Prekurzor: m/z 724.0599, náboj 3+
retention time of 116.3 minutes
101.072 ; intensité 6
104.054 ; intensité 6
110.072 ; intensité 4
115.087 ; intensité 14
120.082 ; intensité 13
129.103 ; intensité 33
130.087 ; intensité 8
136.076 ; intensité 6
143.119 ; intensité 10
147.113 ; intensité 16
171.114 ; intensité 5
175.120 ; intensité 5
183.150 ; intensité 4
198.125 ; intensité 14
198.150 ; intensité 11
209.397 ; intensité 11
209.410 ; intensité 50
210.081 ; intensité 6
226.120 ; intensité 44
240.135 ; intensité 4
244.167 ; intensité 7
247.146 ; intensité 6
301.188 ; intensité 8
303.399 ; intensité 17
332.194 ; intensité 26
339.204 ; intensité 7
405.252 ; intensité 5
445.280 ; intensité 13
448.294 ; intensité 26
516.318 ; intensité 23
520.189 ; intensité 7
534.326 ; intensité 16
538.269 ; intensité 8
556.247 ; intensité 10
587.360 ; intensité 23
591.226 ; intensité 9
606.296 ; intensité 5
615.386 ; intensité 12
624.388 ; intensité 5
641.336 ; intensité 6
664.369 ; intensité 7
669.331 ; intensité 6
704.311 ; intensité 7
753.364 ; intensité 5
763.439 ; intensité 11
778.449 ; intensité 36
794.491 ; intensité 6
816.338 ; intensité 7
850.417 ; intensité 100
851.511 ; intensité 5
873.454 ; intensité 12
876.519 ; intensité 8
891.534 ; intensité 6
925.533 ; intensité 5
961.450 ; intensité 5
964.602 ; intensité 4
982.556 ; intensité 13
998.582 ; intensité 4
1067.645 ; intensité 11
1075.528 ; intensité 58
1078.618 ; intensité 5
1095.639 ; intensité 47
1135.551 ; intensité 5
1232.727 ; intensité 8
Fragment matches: 147.11 y1, 606.30 y5, 753.36 y6, 850.42 y7, 1075.53 y9, 538.27 y9++, 624.39 b6, 794.49 b8, 925.53 b9, 982.56 b10, 1095.64 b11, 129.10 y1-H2O, 130.09 y1-NH3, 961.45 y8-NH3, 1078.62 b11-NH3, 1067.65 a11, 339.20 internal IPQ, 520.19 internal PFC[Carbamidomethyl]D, 591.23 internal PFC[Carbamidomethyl]DA, 704.31 internal PFC[Carbamidomethyl]DAI, 101.07 immonium Q, 104.05 immonium M, 120.08 immonium F
Suggested sequence: KGPNKVGLMGIPQPFC[Carbamidomethyl]DAIK (confidence 90%)
PTMs: carbamidomethylation on C16; Molecular formula: C97H160N26O26S2; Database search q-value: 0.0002

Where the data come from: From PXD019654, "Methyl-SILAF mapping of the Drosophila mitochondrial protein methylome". This one is from Drosophila melanogaster. Proteolytic enzyme: trypsin. The technique used to fragment the peptides was HCD.